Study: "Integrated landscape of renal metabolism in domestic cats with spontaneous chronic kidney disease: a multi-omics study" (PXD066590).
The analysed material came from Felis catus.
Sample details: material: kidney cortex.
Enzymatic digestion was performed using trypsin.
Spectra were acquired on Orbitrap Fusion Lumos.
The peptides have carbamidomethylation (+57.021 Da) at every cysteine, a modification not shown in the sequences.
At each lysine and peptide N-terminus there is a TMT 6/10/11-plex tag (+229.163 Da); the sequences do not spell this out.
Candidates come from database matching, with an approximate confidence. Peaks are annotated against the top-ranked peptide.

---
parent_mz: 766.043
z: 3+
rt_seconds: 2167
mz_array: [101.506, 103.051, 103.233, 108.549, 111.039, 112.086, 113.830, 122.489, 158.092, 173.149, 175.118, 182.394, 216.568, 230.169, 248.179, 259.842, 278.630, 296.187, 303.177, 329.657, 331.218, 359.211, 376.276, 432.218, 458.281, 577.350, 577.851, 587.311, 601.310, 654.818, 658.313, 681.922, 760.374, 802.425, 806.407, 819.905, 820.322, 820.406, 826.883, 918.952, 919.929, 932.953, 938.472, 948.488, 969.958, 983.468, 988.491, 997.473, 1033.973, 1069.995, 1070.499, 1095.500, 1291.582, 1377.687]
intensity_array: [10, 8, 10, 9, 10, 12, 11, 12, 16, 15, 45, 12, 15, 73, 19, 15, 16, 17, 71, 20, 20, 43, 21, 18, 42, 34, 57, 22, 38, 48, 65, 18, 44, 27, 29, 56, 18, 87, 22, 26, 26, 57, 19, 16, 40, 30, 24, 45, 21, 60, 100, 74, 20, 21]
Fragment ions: 112.086 -> Imm-R-NH3, 158.092 -> y1-NH3, 175.118 -> y1, 230.169 -> tag ion, 303.177 -> y2, 329.657 -> y5²⁺, 331.218 -> a1, 359.211 -> b1, 432.218 -> y3, 458.281 -> b2, 601.310 -> b9²⁺, 654.818 -> y12²⁺, 658.313 -> y5, 802.425 -> b5, 819.905 -> b14²⁺, 820.406 -> b14²⁺ 13C, 826.883 -> y16²⁺, 919.929 -> y17²⁺, 932.953 -> b16²⁺, 988.491 -> b7, 997.473 -> b17²⁺, 1095.500 -> y10
Likeliest peptide: EVWSAGEGRPGGPEPEEQR
Conf.: confident
Modifications: only the fixed ones | Protein: IF rod domain-containing protein (NES, A0ABI7WPZ5) | Precursor neutral mass: 2295.107 Da | Residues whose order the peaks leave open: S4-A5, G6-E7, G8-R9, P10-E14, P15-E16